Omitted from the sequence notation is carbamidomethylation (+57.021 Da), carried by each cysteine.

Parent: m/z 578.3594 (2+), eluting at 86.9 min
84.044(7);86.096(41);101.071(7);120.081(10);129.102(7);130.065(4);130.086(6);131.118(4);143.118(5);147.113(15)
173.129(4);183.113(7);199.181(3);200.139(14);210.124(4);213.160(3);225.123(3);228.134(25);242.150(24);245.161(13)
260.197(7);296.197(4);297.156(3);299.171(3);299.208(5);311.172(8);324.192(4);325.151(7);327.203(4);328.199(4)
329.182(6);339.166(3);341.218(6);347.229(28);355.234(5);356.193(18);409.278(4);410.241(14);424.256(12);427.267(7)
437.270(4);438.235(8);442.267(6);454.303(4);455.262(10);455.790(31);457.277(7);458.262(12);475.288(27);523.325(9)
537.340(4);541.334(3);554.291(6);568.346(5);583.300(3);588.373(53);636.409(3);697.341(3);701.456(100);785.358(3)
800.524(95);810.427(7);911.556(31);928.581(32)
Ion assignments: 84.044 Imm-Q-NH3; 86.096 Imm-L/I; 101.071 Imm-Q; 129.102 y1-H2O; 130.086 y1-NH3; 147.113 y1; 200.139 a3; 210.124 b3-H2O; 213.160 internal VL; 228.134 b3; 242.150 internal LQ; 260.197 y2; 299.171 internal GLQ; 311.172 internal LQS-H2O; 328.199 a4; 329.182 internal LQS; 339.166 b4-NH3; 341.218 internal LQV; 347.229 y3; 355.234 internal LLQ; 356.193 b4; 427.267 a5; 438.235 b5-NH3; 442.267 internal LLQS; 454.303 internal LQVL; 455.262 b5; 455.790 y8-H2O++; 457.277 y4-H2O; 458.262 y4-NH3; 475.288 y4; 541.334 y10-NH3++; 568.346 b6; 588.373 y5; 701.456 y6; 800.524 y7; 911.556 y8-NH3; 928.581 y8
Sequences that fit:
1. GGLQVLLQSIK	0.99
Precursor mass error: +1.7 ppm; Intensity explained: 82%; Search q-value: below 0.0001; Source protein: Cytochrome P450 monooxygenase 37 (KIW84_044339, A0A9D5AVA3); Location: 186-196; Protein's organism: Pisum sativum

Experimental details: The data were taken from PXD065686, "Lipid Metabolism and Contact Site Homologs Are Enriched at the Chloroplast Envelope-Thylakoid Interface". The sample was sourced from Lathyrus oleraceus. Pea chloroplasts were lysed, and membranes were separated on discontinuous then continuous sucrose gradients. Fractions were TCA-precipitated, gel-loaded and digested in-gel with trypsin. Peptides were run by nano-LC-MS/MS on a CSH C18 column with an Orbitrap Eclipse and searched with Mascot. Sample conditions: material: chloroplast membrane fraction; extract: sucrose gradient membrane fraction, in-gel tryptic digest. For digestion, trypsin was used. Instrument = Orbitrap Eclipse.